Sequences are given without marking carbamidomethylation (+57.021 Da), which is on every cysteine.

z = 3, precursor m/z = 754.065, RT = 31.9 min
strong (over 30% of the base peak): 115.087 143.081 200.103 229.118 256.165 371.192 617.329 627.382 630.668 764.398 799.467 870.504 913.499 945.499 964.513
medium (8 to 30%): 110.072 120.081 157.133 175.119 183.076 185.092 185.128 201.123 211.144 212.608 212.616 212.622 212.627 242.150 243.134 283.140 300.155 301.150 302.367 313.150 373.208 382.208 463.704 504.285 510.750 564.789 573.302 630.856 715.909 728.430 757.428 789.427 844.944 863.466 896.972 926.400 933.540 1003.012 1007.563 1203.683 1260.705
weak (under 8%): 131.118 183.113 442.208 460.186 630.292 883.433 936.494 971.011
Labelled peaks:
175.119	y1
627.382	y5
728.430	y6
799.467	y7
870.504	y8
1007.563	y9
504.285	y9(2+)
1203.683	y11
1260.705	y12
630.856	y12(2+)
715.909	y14(2+)
789.427	y15(2+)
896.972	y17(2+)
945.499	y18(2+)
1003.012	y19(2+)
143.081	b2
256.165	b3
371.192	b4
757.428	y15-CH4SO(2+)
844.944	y16-NH3(2+)
913.499	y18-CH4SO(2+)
936.494	y18-H2O(2+)
971.011	y19-CH4SO(2+)
115.087	a2
157.133	int(AL-CO)
185.092	int(PS)
185.128	int(AL)
201.123	int(LD-CO)
211.144	int(PI)
229.118	int(LD)
243.134	int(LE)
300.155	int(ALD)
313.150	int(PSQ)
460.186	int(PSQM(+15.99))
630.292	int(PSQM(+15.99)GL)
110.072	imm H
Interpretation: AALDPSQM(+15.99)GLGPVHAATPILER (prob. 99%)
Mods: oxidation on M8 | Calculated mass: 2259.1682 Da | Matched intensity: 65% | Observed mass: 2259.173 Da | Termini: one end was not made by the enzyme

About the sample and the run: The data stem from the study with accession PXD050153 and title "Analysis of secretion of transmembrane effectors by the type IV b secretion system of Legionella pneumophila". Material from Legionella pneumophila was analysed. Protein cleavage by trypsin. The instrument in this experiment was Q Exactive; ions were fragmented by HCD.